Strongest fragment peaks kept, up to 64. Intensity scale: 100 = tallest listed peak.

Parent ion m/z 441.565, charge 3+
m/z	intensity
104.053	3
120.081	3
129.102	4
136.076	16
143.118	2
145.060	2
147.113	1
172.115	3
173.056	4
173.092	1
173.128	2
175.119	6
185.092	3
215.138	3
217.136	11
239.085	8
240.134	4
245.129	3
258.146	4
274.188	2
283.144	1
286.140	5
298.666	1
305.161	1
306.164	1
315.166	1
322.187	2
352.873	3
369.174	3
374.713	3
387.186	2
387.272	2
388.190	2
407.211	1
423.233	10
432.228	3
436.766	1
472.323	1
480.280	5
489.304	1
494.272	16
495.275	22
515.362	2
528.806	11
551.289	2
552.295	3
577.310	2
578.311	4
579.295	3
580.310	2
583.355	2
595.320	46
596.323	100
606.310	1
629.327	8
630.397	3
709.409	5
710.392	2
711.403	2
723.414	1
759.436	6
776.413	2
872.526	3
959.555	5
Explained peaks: 136.076: Imm-Y, 175.119: y1, 239.085: a2, 274.188: y2, 352.873: y9(3+), 387.272: y3, 436.766: y7(2+), 480.280: y8(2+), 515.362: y4, 528.806: y9(2+), 580.310: y10(2+), 630.397: y5, 759.436: y6, 872.526: y7, 959.555: y8
Plausible peptides:
- YCPSIEDKIVR | 99%
Modified residues: none; Intensity explained: 19%; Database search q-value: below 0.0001; Protein match: tRNA uridine 5-carboxymethylaminomethyl modification enzyme MnmG (mnmG, B2UQB0); Protein positions: 299-309; Protein's organism: Akkermansia muciniphila; Neutral mass: 1321.673 Da
Another precursor seems to contribute: DGITATFR (2+), giving 173.056: b2, 286.140: b3, 322.187: y2, 387.186: b4, 423.233: y3, 494.272: y4, 595.320: y5

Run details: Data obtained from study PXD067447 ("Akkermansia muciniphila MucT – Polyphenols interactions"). The analysed material came from Akkermansia muciniphila ATCC BAA-835. Sample conditions: strain: MucT (ATCC BAA-835); material: cells; medium: basal medium; treatment: vehicle control; time: 21 h. The peptides come from proteins digested with trypsin. Instrument: Orbitrap Exploris 480 (fragmentation by HCD).